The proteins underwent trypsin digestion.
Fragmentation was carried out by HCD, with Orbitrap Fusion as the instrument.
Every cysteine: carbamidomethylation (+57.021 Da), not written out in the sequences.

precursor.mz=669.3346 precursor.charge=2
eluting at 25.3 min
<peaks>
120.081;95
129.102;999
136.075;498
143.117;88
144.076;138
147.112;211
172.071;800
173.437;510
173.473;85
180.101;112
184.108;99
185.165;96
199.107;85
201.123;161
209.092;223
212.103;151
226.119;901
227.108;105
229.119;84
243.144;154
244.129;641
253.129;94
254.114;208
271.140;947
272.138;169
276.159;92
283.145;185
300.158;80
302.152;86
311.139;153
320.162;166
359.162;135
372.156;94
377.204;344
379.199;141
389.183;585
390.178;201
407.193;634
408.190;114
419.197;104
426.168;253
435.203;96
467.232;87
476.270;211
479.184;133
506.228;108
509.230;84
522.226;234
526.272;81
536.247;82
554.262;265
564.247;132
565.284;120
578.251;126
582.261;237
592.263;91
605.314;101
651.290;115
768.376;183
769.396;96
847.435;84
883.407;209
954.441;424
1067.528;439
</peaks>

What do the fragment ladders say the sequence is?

At charge 2+, a precursor m/z of 669.3346 gives a neutral mass of 1336.655 Da.

Series: y; read from: C-terminus; start: water plus a proton (19.018):
y1 147.112: +128.094 = K
y2 276.159: +129.047 = E
y3 377.204: +101.045 = T
y4 476.270: +99.066 = V
y5 605.314: +129.044 = E
y6 768.376: +163.062 = Y
y7 883.407: +115.031 = D
y8 954.441: +71.034 = A
y9 1067.528: +113.087 = L/I
Gap from the last y ion to MH+: 270.13 = a gap that could be N + R

b ions, from the N-terminus, starting at a proton (1.007):
b2 172.071: +171.064 = a gap that could be G + N
b3 271.140: +99.069 = V

These steps get as far as {171.064}VLADYEVTEK, leaving the gaps open. Leu and Ile weigh the same, so both are written L.

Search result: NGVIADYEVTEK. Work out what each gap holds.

Gap 171.064 -> NG (171.064)
The peptide's calculated mass is 1336.651 Da.

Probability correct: 99%
Labelled peaks: y1-H2O 129.10 | Y immonium 136.08 | a2 144.08 | y1 147.11 | b2 172.07 | a3 243.14 | b3-H2O 253.13 | b3-NH3 254.11 | b3 271.14 | y2 276.16 | y3 377.20 | y4 476.27 | y5 605.31 | y6 768.38 | y7 883.41 | y8 954.44 | y9 1067.53